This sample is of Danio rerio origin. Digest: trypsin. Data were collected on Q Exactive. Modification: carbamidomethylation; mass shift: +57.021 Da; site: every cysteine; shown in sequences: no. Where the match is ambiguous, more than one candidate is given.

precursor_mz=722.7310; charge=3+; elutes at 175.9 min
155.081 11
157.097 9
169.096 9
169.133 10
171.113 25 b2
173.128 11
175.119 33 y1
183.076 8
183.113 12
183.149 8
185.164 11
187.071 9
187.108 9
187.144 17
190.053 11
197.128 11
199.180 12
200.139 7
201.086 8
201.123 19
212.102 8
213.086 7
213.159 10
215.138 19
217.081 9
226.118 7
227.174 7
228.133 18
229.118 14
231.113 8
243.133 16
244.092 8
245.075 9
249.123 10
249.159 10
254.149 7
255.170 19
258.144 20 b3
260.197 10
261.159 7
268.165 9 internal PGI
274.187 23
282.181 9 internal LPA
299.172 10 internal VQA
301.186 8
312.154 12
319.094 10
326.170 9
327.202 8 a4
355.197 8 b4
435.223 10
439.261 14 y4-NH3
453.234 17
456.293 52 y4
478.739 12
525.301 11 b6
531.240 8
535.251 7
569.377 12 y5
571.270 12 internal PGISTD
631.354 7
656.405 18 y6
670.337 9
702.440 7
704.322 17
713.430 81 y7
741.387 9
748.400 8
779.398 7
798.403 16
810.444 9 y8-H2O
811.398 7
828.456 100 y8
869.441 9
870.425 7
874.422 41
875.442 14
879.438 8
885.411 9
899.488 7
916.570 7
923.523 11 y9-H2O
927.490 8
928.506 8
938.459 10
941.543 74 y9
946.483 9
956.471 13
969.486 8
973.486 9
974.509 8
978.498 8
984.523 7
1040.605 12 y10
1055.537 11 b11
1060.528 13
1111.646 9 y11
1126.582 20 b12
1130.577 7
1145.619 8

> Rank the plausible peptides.
AVSPGISTDVQAVLDGSLPALR, 0.95

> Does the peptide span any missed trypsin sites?
No missed sites.